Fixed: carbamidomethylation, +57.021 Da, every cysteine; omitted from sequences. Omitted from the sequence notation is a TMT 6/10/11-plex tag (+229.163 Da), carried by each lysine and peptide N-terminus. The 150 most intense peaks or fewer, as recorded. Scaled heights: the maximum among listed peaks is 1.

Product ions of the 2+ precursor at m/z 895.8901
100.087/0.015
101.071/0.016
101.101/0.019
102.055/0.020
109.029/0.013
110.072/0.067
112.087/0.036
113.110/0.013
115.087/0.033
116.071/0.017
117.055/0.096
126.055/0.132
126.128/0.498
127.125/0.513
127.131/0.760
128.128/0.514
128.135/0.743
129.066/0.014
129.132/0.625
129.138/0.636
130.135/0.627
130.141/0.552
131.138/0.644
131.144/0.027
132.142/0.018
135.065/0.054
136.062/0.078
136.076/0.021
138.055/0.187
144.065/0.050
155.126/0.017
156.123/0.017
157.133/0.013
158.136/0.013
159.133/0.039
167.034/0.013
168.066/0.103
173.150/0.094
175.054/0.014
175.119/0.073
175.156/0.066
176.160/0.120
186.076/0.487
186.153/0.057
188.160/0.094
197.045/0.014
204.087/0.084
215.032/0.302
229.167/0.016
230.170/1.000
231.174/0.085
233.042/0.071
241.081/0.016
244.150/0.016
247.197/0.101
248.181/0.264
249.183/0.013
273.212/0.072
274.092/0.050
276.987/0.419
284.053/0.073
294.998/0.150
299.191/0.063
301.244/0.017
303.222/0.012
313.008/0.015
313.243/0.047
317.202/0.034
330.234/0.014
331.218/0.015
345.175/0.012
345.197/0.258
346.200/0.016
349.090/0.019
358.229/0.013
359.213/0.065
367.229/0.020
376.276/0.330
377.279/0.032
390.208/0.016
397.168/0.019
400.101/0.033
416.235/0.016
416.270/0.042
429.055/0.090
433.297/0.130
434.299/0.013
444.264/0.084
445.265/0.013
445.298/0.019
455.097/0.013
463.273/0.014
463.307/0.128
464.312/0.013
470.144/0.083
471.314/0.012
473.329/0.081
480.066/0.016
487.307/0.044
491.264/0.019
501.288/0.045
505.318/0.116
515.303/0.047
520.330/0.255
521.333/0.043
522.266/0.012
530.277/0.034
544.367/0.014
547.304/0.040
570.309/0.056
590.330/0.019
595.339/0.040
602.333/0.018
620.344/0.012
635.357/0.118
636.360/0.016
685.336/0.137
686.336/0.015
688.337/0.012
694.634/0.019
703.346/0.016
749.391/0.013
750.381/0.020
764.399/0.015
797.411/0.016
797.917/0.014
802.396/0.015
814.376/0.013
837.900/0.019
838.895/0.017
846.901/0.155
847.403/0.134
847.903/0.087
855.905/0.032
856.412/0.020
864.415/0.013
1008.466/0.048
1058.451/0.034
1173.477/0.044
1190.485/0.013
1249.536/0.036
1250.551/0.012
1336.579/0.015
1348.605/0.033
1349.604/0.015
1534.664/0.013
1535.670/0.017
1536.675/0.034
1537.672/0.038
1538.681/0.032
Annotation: [(376.276, "y1 +K"), (433.297, "y2 +G"), (520.330, "y3 +S"), (635.357, "y4 +D"), (750.381, "y5 +D"), (1008.466, "y7 +EE"), (345.197, "b1 +D"), (444.264, "b2 +V"), (501.288, "b3 +G"), (1249.536, "y10-98"), (1348.605, "y11-98"), (570.309, "b4-98"), (685.336, "b5-98"), (814.376, "b6-98"), (1058.451, "b8-98"), (1173.477, "b9-98"), (317.202, "a1"), (416.270, "a2"), (846.901, "prec-98^2"), (102.055, "imm E"), (230.170, "whole tag"), (126.128, "reporter ion"), (127.125, "reporter ion"), (127.131, "reporter ion"), (128.128, "reporter ion"), (128.135, "reporter ion"), (129.132, "reporter ion"), (129.138, "reporter ion"), (130.135, "reporter ion"), (130.141, "reporter ion"), (131.138, "reporter ion"), (131.144, "reporter ion"), (132.142, "reporter ion 13C"), (231.174, "whole tag 13C"), (346.200, "b1 13C"), (377.279, "y1 13C"), (434.299, "y2 13C"), (445.265, "b2 13C"), (521.333, "y3 13C"), (636.360, "y4 13C"), (686.336, "b5-98 13C"), (847.403, "prec-98^2 13C"), (847.903, "prec-98^2 13C2"), (1250.551, "y10-98 13C"), (1349.604, "y11-98 13C")]
Proposed peptide: DVGS[Phospho]DEEDDSGK, probability 99%
PTMs: phosphorylation on S4
Theoretical neutral mass: 1789.7661 Da
Error: -0.2 ppm
Matched intensity: 64%
Cleavages seen: 9 of 11
Residues the ladder does not order: S4-D5

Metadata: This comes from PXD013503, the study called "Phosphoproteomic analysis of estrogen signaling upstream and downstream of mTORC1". Organism: Homo sapiens. Sample conditions: strain: MCF-7; material: cells; mixed conditions: estrogen; estrogen plus rapamycin. Instrument of acquisition: Q Exactive.